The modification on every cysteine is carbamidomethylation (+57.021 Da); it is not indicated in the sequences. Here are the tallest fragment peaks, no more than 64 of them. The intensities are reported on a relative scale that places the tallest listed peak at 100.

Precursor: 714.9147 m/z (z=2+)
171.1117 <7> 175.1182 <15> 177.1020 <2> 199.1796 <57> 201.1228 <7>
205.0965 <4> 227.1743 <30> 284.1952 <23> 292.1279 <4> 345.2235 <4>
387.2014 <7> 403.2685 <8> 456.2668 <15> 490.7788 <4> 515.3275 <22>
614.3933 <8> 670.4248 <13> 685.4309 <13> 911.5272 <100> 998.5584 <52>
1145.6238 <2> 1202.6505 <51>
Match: LLGFSPEAVGIAVR (99%)
Modified residues: none
Residues whose order the peaks leave open: P6-E7, G10-I11, A12-V13
Ions assigned:
171.1117 <7> [int(LG)] 175.1182 <15> [y1] 177.1020 <2> [int(GF-CO)] 199.1796 <57> [a2] 201.1228 <7> [n/a]
205.0965 <4> [int(GF)] 227.1743 <30> [b2] 284.1952 <23> [b3] 292.1279 <4> [int(GFS)] 345.2235 <4> [y3]
387.2014 <7> [n/a] 403.2685 <8> [n/a] 456.2668 <15> [y9²⁺] 490.7788 <4> [y10-H2O²⁺] 515.3275 <22> [y5]
614.3933 <8> [y6] 670.4248 <13> [n/a] 685.4309 <13> [y7] 911.5272 <100> [y9] 998.5584 <52> [y10]
1145.6238 <2> [y11] 1202.6505 <51> [y12]

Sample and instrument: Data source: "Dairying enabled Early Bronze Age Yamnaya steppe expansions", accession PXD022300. The proteins underwent trypsin digestion. Run on Q Exactive HF.